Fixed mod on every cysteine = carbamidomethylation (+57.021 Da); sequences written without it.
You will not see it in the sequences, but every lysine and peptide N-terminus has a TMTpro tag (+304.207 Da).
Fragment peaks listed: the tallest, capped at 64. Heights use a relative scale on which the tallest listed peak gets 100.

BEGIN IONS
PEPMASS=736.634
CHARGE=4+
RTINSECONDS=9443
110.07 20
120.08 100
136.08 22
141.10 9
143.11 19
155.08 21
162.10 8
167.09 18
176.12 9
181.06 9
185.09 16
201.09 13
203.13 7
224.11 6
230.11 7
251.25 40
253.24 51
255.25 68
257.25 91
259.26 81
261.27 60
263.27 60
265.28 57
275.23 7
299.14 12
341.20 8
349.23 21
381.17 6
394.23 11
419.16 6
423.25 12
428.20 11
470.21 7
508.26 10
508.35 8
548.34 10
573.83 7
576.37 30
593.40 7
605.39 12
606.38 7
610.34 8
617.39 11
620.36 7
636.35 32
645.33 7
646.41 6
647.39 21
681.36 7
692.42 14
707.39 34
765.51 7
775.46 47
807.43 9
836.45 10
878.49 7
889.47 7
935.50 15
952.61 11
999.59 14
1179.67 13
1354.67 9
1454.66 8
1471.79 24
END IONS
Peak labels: immonium H (110.07), immonium F (120.08), internal TDMA (419.16), b3 (576.37), y6 (636.35), b4 (647.39), y7 (707.39), b5 (775.46), y8 (836.45), y9 (935.50), b7-NH3 (999.59)
What it could be: {"ASLAQLQEAFQVTDMAVEAPGGHLR": 0.90}
PTMs: only the fixed ones
Elemental formula: C122[13C]7H208N34[15N]2O40S
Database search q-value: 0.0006
Residues the ladder does not order: A1-L3, L6-A16, P20-R25

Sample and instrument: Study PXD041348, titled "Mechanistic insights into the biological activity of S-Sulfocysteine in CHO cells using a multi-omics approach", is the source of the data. Sample origin: Cricetulus griseus. Cell pellets lysed in RIPA, reduced/alkylated, on-bead trypsin digestion (KingFisher), TMTpro 16plex labeling, mixed, high-pH reversed-phase fractionation; nanoLC on Aurora C18 column with timsTOF Pro in DDA-PASEF positive mode. Sample details: run type: fraction series; strain: CHO-K1 GS; material: cells; extract: tryptic peptides, high pH reversed-phase fraction; fraction: fraction 3. Proteolytic enzyme: trypsin. These spectra were measured on timsTOF Pro.